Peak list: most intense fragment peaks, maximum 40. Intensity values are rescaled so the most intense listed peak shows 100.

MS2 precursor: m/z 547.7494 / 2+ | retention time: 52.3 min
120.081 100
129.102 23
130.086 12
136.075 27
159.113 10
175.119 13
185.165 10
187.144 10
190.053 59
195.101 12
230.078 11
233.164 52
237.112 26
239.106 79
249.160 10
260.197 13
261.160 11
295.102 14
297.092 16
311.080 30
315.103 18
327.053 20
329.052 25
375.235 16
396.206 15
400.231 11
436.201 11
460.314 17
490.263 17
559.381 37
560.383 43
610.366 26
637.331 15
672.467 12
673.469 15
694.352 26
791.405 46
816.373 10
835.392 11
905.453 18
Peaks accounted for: y1 175.119, y3 375.235, y4 490.263, y5 637.331, y6 694.352, y7 791.405, y7++ 396.206, y8 905.453, b1 190.053, imm(F) 120.081
Top candidate: [Acetyl]-M[Oxidation]NPGFDLSR (0.99)
Formula: C46H71N13O16S
Calculated monoisotopic mass: 1093.4862 Da
Explained intensity: 34%
Protein match: Mitogen-activated protein kinase kinase kinase kinase 3 (MAP4K3, Q8IVH8)
Residues: 1-9
Protein's organism: Homo sapiens
Stretches of unproven order: L7-S8

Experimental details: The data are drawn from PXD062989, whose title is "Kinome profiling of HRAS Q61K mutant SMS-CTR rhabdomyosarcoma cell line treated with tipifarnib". Organism(s): Homo sapiens. Sample details: strain: SMS-CTR; material: rhabdomyosarcoma cell line; genotype: HRAS Q61K mutant; extract: multiplexed kinase inhibitor bead enrichment. The peptides result from digestion with trypsin. Which instrument and fragmentation? Q Exactive HF and HCD.